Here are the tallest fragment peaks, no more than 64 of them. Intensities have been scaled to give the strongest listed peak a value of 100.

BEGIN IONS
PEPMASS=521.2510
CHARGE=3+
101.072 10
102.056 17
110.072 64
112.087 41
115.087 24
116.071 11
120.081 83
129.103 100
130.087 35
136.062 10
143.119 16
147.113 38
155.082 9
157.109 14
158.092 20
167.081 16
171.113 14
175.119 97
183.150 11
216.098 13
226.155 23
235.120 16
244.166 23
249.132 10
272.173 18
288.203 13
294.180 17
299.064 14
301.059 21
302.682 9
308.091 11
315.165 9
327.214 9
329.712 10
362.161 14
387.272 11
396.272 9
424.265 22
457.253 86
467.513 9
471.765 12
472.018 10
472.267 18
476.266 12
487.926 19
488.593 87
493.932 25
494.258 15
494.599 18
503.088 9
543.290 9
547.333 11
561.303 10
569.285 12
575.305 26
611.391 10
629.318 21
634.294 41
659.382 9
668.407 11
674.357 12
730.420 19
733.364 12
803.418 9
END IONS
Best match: VARPS(+79.97)GERPGWNR - 0.90
Mods: phosphorylation on S5
Elemental formula: C63H101N24O21P
Precursor mass error: +0.1 ppm
Matched intensity: 27%
Protein: Uncharacterized protein (NCU06566, Q7S9H2)
Position in protein: 674-686
Taxon: Neurospora crassa
Neutral mass: 1560.731 Da
Ions assigned:
102.056 → imm E
112.087 → imm R-NH3
143.119 → a2+
157.109 → y1-H2O+
158.092 → y1-NH3+
171.113 → b2+
175.119 → y1+
315.165 → y5++
327.214 → b3+
396.272 → a4+
424.265 → b4+
488.593 → precursor-H3PO4+++
569.285 → y10-H3PO4++
629.318 → y5+

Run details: Biological source: Neurospora crassa. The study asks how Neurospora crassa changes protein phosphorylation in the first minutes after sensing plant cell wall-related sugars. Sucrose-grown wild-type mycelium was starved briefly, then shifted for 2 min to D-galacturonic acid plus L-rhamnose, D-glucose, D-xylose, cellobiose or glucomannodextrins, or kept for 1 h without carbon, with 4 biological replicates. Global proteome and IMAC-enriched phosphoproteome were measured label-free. The sample: strain: FGSC 2489; genotype: wild type; medium: Vogel's salts, pre-grown on 2% sucrose; treatment: D-galacturonic acid + L-rhamnose; dose: 1 mM each; time: 2 minute; extract: IMAC phosphopeptide enrichment. Digestion: trypsin. The experiment used Q Exactive as its mass spectrometer.